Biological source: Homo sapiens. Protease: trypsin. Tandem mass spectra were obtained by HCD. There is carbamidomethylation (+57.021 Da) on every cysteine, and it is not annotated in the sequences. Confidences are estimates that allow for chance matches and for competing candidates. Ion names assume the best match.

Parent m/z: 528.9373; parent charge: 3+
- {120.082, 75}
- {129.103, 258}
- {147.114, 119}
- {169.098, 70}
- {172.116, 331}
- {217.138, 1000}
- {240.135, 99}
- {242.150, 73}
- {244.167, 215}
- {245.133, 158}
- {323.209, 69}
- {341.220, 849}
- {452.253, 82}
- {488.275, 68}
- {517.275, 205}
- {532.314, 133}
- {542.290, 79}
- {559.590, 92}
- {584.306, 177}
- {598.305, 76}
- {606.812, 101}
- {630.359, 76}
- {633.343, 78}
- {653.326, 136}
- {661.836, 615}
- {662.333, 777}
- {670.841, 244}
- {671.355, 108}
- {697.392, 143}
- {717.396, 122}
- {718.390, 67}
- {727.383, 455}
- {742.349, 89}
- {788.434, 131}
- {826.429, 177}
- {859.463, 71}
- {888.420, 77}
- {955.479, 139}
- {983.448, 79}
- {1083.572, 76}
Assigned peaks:
| m/z | ion |
|---|---|
| 147.114 | y1 |
| 244.167 | y2 |
| 341.220 | y3 |
| 584.306 | y5 |
| 697.392 | y6 |
| 826.429 | y7 |
| 955.479 | y8 |
| 1083.572 | y9 |
| 542.290 | y9^2 |
| 606.812 | y10^2 |
| 670.841 | y11^2 |
| 727.383 | y12^2 |
| 245.133 | b2 |
| 888.420 | b7 |
| 129.103 | y1-H2O |
| 323.209 | y3-H2O |
| 452.253 | y4-H2O |
| 661.836 | y11-H2O^2 |
| 662.333 | y11-NH3^2 |
| 742.349 | b6-NH3 |
| 217.138 | a2 |
| 242.150 | internal LQ |
Proposed sequence: MLQEKQ[+0.9840]ELNEPPK [near certain]
Formula: C68H113N17O24S
Calculated mass: 1583.7865 Da
Precursor error: +2.2 ppm
Explained intensity: 75%
Source protein: PDZ and LIM domain protein 1 (PDLIM1, O00151)
Residues: 199-211
Organism: Homo sapiens
Order taken from the database: N9-E10